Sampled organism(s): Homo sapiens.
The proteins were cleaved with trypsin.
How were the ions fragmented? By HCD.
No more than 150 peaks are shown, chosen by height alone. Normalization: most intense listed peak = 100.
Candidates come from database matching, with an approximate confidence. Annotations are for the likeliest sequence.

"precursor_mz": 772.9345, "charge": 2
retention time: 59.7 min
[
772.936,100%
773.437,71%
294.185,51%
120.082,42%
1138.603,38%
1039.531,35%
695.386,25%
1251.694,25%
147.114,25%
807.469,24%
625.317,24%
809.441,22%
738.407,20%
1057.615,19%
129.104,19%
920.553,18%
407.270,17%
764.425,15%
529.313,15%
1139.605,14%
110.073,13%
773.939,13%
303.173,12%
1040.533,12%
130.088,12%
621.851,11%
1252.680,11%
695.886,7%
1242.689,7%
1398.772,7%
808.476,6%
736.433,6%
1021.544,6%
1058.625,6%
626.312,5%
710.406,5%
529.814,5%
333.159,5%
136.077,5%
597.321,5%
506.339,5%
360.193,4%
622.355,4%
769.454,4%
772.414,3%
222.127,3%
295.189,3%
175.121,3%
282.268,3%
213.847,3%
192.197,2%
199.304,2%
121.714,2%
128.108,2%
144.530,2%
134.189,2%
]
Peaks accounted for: 147.114 is y1, 294.185 is y2, 407.270 is y3, 506.339 is y4, 736.433 is y6, 807.469 is y7, 920.553 is y8, 1057.615 is y9, 529.313 is y9^2+, 1242.689 is y11, 621.851 is y11^2+, 695.386 is y12^2+, 303.173 is b2, 360.193 is b3, 625.317 is b5, 738.407 is b6, 809.441 is b7, 1039.531 is b9, 1138.603 is b10, 1251.694 is b11, 1398.772 is b12, 129.104 is y1-H2O, 130.088 is y1-NH3, 128.108 is a1, 597.321 is a5, 710.406 is a6, 764.425 is prec-NH3^2+, 772.936 is prec^2+, 333.159 is internal FGQ, 110.073 is immonium H, 120.082 is immonium F, 295.189 is y2 M+1, 529.814 is y9^2+ M+1, 622.355 is y11^2+ M+1, 695.886 is y12^2+ M+1, 773.437 is prec^2+ M+1, 773.939 is prec^2+ M+2, 808.476 is y7 M+1, 1040.533 is b9 M+1, 1058.625 is y9 M+1, 1139.605 is b10 M+1
First choice: (+42.01)-LFGQHLATEVIFK
Confidence in the match: 99%
Other contenders: none close
Mods: acetylation on the N-terminus
Monoisotopic mass: 1543.8399 Da
Intensity explained: 93%
Bonds covered: 11 of 12
Taxon: Homo sapiens